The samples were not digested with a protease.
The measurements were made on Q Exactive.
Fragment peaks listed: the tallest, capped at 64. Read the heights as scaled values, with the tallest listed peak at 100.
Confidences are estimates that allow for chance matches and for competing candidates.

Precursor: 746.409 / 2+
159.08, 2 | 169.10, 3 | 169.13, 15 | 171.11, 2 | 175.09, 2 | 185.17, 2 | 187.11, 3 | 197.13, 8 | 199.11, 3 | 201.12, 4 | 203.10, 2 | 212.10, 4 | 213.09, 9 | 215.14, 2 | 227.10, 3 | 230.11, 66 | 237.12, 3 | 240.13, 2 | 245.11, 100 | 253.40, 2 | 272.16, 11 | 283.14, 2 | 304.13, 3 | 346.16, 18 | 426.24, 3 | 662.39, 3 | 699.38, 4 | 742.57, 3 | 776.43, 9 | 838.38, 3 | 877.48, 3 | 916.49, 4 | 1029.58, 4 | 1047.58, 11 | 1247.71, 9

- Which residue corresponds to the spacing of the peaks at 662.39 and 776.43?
  Subtraction gives 114.04, which matches the residue mass of asparagine (N) (114.04).

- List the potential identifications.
  SAIVKYNASLVTPE
Posterior probability: 99%

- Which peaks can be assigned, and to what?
  245.11 -> y2; 346.16 -> y3; 1047.58 -> b10; 272.16 -> b3; 1247.71 -> b12; 776.43 -> b7; 916.49 -> b9-H2O; 1029.58 -> b10-H2O; 201.12 -> int SL; 662.39 -> b6; 227.10 -> y2-H2O; 199.11 -> int TP; 159.08 -> b2; 171.11 -> int TP-CO